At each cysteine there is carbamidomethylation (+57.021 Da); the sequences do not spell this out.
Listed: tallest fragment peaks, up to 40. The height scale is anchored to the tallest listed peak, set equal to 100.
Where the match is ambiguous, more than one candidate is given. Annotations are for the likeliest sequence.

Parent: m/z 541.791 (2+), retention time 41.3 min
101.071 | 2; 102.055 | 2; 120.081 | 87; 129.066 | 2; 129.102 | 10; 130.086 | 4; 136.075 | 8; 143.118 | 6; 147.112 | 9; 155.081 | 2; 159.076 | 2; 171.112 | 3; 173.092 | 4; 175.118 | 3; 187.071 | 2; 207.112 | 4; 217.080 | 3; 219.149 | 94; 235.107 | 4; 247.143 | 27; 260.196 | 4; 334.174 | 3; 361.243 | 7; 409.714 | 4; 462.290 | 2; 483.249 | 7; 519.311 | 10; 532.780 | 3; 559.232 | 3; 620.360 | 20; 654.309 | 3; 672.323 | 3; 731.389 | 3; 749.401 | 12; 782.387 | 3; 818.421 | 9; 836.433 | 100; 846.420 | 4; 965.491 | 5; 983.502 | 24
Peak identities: 147.112 -> y1+, 260.196 -> y2+, 361.243 -> y3+, 462.290 -> y4+, 519.311 -> y5+, 620.360 -> y6+, 749.401 -> y7+, 836.433 -> y8+, 983.502 -> y9+, 247.143 -> b2+, 334.174 -> b3+, 129.102 -> y1-H2O+, 130.086 -> y1-NH3+, 731.389 -> y7-H2O+, 818.421 -> y8-H2O+, 409.714 -> y8-H2O++, 965.491 -> y9-H2O+, 483.249 -> y9-H2O++, 219.149 -> a2+, 532.780 -> parent-H2O++, 159.076 -> internal TG, 207.112 -> internal FS-CO, 217.080 -> internal SE, 235.107 -> internal FS, 102.055 -> imm(E), 120.081 -> imm(F)
ID: VFSETGTTLK
How sure: 99%
Mods: none; Formula: C48H79N11O17; Calculated monoisotopic mass: 1081.5655 Da; Bond coverage: 9 of 9; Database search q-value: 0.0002; Precursor neutral mass: 1081.567 Da; Order taken from the database: none

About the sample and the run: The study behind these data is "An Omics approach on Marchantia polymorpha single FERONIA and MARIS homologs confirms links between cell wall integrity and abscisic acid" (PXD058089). The sample material stems from Marchantia polymorpha. The proteins were cleaved with trypsin. The mass spectrometer used was Q Exactive Plus, with HCD as the fragmentation method.